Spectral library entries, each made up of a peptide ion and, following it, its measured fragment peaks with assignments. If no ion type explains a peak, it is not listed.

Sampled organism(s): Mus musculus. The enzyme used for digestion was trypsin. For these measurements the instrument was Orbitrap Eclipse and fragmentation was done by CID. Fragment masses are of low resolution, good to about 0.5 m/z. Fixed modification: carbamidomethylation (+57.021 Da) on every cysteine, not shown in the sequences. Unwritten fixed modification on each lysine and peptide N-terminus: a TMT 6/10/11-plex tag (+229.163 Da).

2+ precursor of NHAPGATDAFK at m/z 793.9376
(344.2,1488) [b1]
(376.3,1150) [y1]
(453.2,751) [a2]
(481.3,2379) [b2]
(523.3,432) [y2]
(524.2,1100) [a3]
(552.3,5644) [b3]
(594.3,4130) [y3]
(595.3,228) [y3 iso1]
(706.4,588) [b5]
(709.3,494) [y4]
(760.5,224) [b6-NH3]
(785.2,5288) [precursor-H2O²⁺]
(810.3,350) [y5]
(881.3,210) [y6]
(938.3,540) [y7]
(993.3,2944) [b8]
(994.3,345) [b8 iso1]
(1035.4,9999) [y8]
(1106.5,1798) [y9]
(1107.5,212) [y9 iso1]
(1211.4,712) [b10]
(1243.6,866) [y10]
Match confidence: 99%